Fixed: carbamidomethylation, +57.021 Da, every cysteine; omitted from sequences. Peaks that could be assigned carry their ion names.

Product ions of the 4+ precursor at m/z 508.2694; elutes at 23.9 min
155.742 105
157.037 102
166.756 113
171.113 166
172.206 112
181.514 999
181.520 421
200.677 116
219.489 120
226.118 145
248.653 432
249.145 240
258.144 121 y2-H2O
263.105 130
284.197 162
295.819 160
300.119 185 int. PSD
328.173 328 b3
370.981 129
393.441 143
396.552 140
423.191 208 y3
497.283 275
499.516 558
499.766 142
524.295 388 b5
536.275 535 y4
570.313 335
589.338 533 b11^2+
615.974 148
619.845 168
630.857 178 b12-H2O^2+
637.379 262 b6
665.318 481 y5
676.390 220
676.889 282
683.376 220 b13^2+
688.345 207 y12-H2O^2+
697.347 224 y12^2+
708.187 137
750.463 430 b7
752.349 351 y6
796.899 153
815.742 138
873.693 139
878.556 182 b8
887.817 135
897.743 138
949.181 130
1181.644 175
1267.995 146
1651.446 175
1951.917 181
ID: NRGPVILKPSDTSELM(+15.99)EK 99%
Chemical formula: C86H148N24O30S
Monoisotopic mass: 2029.0514 Da
Precursor mass error: -1.4 ppm
Bonds covered: 10 of 17
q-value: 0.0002
Protein's organism: Chlamydomonas reinhardtii
Stretches of unproven order: N1-G3, P4-V5, P9-D11, M16-K18

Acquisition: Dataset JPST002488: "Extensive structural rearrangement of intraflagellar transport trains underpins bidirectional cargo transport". The specimen is from Chlamydomonas reinhardtii. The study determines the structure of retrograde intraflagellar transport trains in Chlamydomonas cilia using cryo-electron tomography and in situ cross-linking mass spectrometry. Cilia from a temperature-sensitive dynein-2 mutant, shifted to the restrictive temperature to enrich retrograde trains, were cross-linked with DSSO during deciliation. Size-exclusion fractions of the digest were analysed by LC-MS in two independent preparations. The sample: strain: CC-4422 (dhc1b-3, mt+); genotype: dhc1b-3 temperature-sensitive dynein-2 heavy chain mutant; material: cilia; treatment: 34 °C for 10 hours, in situ DSSO cross-linking; medium: Tris-acetate-phosphate (TAP); extract: DSSO cross-linked peptides, size exclusion chromatography fraction; fraction: SEC C4. Protease used: trypsin. Instrument of acquisition: Orbitrap Eclipse.